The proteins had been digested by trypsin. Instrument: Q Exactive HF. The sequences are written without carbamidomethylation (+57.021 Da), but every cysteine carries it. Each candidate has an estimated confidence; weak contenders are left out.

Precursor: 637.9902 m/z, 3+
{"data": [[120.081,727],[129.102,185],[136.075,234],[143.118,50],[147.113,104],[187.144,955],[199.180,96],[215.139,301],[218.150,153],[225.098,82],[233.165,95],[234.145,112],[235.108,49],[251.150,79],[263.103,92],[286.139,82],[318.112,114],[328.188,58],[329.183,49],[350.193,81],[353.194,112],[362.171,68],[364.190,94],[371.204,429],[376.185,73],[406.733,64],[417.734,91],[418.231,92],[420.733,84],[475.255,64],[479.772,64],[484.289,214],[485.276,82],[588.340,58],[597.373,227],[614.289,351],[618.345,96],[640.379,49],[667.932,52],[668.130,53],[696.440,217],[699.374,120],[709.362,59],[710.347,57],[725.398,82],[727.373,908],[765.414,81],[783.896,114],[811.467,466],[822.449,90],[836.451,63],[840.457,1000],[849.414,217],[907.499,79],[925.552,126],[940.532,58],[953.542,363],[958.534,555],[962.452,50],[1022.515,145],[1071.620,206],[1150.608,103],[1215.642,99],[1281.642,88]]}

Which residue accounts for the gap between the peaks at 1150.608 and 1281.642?
Observed 131.034, residue mass 131.040, matched to methionine (M).

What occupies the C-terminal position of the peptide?
The residue is lysine (K).

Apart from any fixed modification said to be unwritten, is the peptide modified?
No, there is none to report.

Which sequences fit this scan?
TLMGDLMKDAAFSLAEAK [0.99]

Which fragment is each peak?
* 120.081 = imm F
* 129.102 = y1-H2O
* 147.113 = y1
* 187.144 = a2
* 215.139 = b2
* 218.150 = y2
* 286.139 = internal GDL
* 329.183 = y3-H2O
* 418.231 = y4
* 618.345 = y6
* 765.414 = y7
* 783.896 = y15++
* 836.451 = y8
* 849.414 = y16++
* 1022.515 = y10
* 1150.608 = y11
* 1281.642 = y12

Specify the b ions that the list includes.
b2.

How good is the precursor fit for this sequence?
Error +0.3 ppm vs. calculated m/z 637.9900.

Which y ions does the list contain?
y1, y2, y4, y6, y7, y8, y10, y11, y12, y15 and y16.

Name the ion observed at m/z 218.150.
m/z 218.150 is y2: the last 2 residues (AK), charge 1+.